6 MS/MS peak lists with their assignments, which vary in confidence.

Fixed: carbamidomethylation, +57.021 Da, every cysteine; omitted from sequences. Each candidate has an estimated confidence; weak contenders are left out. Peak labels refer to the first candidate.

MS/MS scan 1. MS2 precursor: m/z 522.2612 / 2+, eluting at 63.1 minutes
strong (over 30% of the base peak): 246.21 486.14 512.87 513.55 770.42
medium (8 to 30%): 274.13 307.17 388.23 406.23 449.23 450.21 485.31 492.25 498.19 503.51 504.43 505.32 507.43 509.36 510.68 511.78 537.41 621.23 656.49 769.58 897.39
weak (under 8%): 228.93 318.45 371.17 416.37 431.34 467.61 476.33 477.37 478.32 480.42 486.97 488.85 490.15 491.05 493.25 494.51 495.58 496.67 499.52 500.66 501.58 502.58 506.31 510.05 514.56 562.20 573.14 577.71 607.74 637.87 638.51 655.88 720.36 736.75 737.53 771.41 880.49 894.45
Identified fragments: -
Suggested sequence: unidentified

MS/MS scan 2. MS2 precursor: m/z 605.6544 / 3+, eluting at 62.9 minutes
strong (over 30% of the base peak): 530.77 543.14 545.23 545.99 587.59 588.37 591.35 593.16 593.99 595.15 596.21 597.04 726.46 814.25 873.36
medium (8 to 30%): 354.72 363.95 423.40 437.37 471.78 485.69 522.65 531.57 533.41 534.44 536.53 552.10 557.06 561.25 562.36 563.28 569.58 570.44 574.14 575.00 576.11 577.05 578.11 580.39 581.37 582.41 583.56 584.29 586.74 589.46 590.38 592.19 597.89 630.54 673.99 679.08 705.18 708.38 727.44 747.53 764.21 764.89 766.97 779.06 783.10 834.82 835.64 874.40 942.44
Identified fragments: 536.53 is y4, 423.40 is y7++, 942.44 is y8, 471.78 is y8++, 679.08 is y11++, 747.53 is y12++, 783.10 is y13++, 873.36 is b7, 485.69 is b8++, 437.37 is y3 or b7++, 874.40 is b7 isotope
Suggested sequence: YSAHNYHPLPVVFHK(+6.02) (prob. 0.45); else another sequence or form (prob. 0.55)

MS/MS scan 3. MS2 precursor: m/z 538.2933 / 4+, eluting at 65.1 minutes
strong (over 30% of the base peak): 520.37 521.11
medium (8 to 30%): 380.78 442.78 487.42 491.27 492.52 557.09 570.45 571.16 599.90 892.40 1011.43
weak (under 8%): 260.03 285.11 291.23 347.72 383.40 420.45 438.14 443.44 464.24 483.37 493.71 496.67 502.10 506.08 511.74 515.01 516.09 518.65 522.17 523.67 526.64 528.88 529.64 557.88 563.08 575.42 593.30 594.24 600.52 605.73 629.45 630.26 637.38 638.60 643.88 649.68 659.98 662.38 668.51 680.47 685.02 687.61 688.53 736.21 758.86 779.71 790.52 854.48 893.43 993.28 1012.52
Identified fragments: 736.21 is y13++, 491.27 is y13+++, 779.71 is y14++, 520.37 is y14+++, 464.24 is b4, 593.30 is b5, 680.47 is b6, 892.40 is b8, 557.09 is y15-H2O+++, 599.90 is y16-H2O+++, 893.43 is b8 isotope
Suggested sequence: FGMQESPDLVGVLK(+6.02)PHIDR(+6.02) (prob. 0.99)

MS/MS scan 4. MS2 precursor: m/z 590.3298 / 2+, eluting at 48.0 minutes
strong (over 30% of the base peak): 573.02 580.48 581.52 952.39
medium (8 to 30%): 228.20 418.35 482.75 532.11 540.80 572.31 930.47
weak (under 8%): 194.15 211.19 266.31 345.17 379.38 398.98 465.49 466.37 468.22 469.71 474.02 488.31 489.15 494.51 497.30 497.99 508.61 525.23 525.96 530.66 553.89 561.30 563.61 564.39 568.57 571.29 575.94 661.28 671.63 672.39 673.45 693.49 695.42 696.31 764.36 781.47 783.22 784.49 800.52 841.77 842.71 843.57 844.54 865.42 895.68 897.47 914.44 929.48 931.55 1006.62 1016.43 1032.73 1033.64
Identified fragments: 266.31 is y2, 379.38 is y3, 781.47 is y6, 895.68 is y7, 952.39 is y8, 540.80 is y9++, 228.20 is b2, 672.39 is b6, 914.44 is b8, 532.11 is y9-H2O++, 211.19 is b2-NH3, 784.49 is b7-NH3, 673.45 is b6 isotope
Suggested sequence: VQGNCIEILK(+6.02) (prob. 0.99)

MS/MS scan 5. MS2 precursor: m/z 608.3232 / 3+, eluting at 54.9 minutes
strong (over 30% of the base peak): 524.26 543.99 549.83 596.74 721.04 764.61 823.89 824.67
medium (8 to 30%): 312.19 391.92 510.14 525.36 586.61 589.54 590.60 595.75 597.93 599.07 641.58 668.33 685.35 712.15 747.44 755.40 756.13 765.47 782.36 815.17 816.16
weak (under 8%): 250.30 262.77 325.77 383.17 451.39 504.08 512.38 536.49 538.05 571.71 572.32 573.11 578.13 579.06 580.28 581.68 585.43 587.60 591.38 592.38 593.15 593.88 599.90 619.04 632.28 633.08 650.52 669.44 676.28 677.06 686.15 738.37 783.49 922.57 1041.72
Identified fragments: -
Suggested sequence: none found

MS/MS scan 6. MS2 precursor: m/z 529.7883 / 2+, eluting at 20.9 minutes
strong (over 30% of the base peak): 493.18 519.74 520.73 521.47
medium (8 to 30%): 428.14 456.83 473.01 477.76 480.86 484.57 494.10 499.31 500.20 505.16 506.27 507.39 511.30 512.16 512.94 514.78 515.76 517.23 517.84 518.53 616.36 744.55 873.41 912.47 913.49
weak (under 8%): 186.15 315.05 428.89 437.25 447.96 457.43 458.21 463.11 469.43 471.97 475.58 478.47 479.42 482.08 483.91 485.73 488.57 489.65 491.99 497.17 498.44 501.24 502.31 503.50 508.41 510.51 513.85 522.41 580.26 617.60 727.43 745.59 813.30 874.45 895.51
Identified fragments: 479.42 is y4, 616.36 is y5, 744.55 is y6, 873.41 is y7, 437.25 is y7++, 473.01 is y8++, 186.15 is b2, 315.05 is b3, 580.26 is b5, 727.43 is y6-NH3, 520.73 is parent-H2O++, 745.59 is y6 isotope, 874.45 is y7 isotope
Suggested sequence: NAEQHNLVK(+6.02) (prob. 0.98)

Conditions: The biological source of the sample is Saccharomyces cerevisiae. Digest: trypsin. The mass spectrometer used for acquisition was LTQ Orbitrap. Fragment m/z values are accurate only to about 0.5.